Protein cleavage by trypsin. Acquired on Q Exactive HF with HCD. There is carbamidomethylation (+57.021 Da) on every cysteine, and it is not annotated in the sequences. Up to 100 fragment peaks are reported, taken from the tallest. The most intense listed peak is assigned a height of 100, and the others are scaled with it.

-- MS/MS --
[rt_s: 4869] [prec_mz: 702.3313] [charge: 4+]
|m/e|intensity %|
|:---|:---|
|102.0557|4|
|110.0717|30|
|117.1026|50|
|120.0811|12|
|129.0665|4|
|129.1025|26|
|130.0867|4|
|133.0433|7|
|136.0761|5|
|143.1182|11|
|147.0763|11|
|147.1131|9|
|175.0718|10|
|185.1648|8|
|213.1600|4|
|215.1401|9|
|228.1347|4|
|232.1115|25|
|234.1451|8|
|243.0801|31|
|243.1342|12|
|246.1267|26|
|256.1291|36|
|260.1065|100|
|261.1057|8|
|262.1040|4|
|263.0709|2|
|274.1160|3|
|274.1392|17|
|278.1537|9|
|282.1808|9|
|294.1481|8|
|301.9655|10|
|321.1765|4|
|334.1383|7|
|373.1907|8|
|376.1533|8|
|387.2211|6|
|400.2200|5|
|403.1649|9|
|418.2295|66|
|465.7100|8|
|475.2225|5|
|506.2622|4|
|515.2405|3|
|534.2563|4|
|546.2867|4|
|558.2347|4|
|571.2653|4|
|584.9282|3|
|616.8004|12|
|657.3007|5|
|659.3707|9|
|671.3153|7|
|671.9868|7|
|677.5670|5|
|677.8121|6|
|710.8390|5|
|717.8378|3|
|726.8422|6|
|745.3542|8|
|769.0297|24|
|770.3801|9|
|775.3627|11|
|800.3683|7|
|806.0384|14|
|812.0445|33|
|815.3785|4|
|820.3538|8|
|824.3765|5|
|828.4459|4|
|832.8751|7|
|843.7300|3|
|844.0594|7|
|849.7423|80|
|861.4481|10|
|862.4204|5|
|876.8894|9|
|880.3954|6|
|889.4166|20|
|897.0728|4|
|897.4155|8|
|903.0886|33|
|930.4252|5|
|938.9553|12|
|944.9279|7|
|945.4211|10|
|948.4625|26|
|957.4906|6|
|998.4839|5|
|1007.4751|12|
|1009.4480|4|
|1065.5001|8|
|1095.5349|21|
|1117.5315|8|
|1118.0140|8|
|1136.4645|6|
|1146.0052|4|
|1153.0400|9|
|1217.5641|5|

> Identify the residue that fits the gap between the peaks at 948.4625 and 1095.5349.
A gap of 147.0724 fits phenylalanine (F), residue mass 147.0684.

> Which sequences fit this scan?
VCIEAGYHVLDESTHFSSDLQPSSK, 0.99

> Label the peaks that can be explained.
260.1065 = b2, 849.7423 = y23(3+), 418.2295 = y4, 903.0886 = y24(3+), 812.0445 = y22(3+), 110.0717 = imm. H, 948.4625 = y9, 129.1025 = y1-18, 232.1115 = a2, 769.0297 = y21(3+), 1095.5349 = y10, 889.4166 = y16(2+), 616.8004 = y11(2+), 1007.4751 = y18(2+), 120.0811 = imm. F, 938.9553 = y17(2+), 243.1342 = IE internal, 775.3627 = y14(2+), 147.0763 = SS-28 internal, 175.0718 = SS internal, 215.1401 = IE-28 internal, 659.3707 = y6, 403.1649 = CIE internal, 147.1131 = y1, 1153.0400 = y21(2+), 234.1451 = y2, 185.1648 = VL-28 internal, 373.1907 = b3, 745.3542 = y20(3+), 465.7100 = b8(2+), 1117.5315 = y20(2+), 832.8751 = y15(2+), 133.0433 = imm. C(cam), 671.9868 = y18(3+), 677.8121 = y24(4+) M+1, 400.2200 = y4-18, 136.0761 = imm. Y, 998.4839 = y18-18(2+), 930.4252 = b8, 677.5670 = y24(4+), 1217.5641 = y22(2+), 710.8390 = y13(2+), 213.1600 = VL internal, 546.2867 = y5, 130.0867 = y1-17, 571.2653 = b15(3+), 129.0665 = AG internal, 102.0557 = imm. E, 321.1765 = y3, 515.2405 = b9(2+)